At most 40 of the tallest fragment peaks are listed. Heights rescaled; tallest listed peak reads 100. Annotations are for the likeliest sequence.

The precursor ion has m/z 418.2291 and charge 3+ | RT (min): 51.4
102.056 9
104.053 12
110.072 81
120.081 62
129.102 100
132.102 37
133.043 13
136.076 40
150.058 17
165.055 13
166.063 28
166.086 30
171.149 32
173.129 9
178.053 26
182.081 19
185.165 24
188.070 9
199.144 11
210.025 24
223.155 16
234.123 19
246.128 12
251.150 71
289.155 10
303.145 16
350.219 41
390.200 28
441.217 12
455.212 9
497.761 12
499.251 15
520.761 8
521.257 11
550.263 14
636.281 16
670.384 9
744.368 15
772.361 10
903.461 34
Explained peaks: 132.102: y1, 903.461: y8, 520.761: y9 2+, 350.219: b3, 185.165: a2, 499.251: int. PDGTK, 110.072: immonium H, 133.043: immonium C(cam)
Proposed peptide: VIHPDGTKC[Carbamidomethyl]LL
Posterior probability: 85%
Explained intensity: 26%
Bonds covered: 3 of 10
Protein match: NAD-capped RNA hydrolase NUDT12 (NUDT12, Q9BQG2)
Protein's organism: Homo sapiens

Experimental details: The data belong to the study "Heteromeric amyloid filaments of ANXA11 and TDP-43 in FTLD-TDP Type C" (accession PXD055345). Sample from Homo sapiens. Proteins were cut into peptides with chymotrypsin. Instrument = Q Exactive Plus; fragmentation = HCD.